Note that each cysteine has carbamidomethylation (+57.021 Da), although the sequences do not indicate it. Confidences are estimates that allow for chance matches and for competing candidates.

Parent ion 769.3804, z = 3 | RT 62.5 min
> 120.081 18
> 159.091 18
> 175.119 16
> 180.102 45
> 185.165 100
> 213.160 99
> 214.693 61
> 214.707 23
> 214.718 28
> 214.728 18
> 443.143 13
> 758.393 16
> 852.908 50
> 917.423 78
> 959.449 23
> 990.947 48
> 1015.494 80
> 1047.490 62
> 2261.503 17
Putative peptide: VILM[Oxidation]ESLCQQSDKLEHFGR
P(correct): 0.90
PTMs: oxidation on M4 | Precursor mass error: -0.1 ppm | Intensity explained: 70% | Backbone bonds with an ion: 6 of 18 | Measured neutral mass: 2305.119 Da | Stretches of unproven order: V1-I2, S6-K13, L14-G18
Peak assignments: 175.119 y1; 758.393 y6; 852.908 y14^2+; 917.423 y15^2+; 990.947 y16^2+; 1047.490 y17^2+; 213.160 b2; 1015.494 y17-CH4SO^2+; 185.165 a2; 120.081 imm. F

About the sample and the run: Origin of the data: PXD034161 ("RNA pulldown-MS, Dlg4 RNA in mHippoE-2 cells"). The sample comes from Mus musculus. Experimental condition: strain: mHippoE-2; material: hippocampal cell line lysate; extract: RNA pulldown, streptavidin-agarose, biotin elution. Proteins were cut into peptides with trypsin. The peptides were measured on Q Exactive HF.